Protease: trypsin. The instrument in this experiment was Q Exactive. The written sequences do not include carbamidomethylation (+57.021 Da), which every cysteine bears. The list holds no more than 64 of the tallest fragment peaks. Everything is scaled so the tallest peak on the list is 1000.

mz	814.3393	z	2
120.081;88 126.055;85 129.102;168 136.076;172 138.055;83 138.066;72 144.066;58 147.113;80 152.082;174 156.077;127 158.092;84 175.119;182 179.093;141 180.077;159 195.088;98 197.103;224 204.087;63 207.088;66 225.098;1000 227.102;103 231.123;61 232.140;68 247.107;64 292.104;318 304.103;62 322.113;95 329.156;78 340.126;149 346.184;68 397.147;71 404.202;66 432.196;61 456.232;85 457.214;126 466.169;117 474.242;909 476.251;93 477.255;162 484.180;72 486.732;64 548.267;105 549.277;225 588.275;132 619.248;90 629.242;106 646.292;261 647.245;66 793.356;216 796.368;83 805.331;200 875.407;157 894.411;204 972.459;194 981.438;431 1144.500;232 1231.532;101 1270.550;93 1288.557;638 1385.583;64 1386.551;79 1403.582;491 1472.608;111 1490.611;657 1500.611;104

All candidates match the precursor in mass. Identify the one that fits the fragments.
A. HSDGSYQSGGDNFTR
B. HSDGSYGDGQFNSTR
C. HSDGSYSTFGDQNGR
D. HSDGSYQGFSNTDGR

Result: C, HSDGSYSTFGDQNGR. A count of matched b and y ions gives 12 for A, 12 for B, 18 for C and 14 for D.

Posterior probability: 99%
Fragment assignments:
imm. F 120.081
imm. Y 136.076
y1-NH3 158.092
y1 175.119
a2 197.103
b2-H2O 207.088
b2 225.098
y2 232.140
b3-H2O 322.113
y3-NH3 329.156
b3 340.126
y3 346.184
b4 397.147
y4-H2O 456.232
y4-NH3 457.214
b5-H2O 466.169
y4 474.242
b5 484.180
a6 619.248
y6 646.292
b6 647.245
y7 793.356
precursor-H2O++ 805.331
y8 894.411
y9 981.438
y10 1144.500
y11 1231.532
y12-H2O 1270.550
y12 1288.557
y13-H2O 1385.583
y13-NH3 1386.551
y13 1403.582
y14-H2O 1472.608
y14 1490.611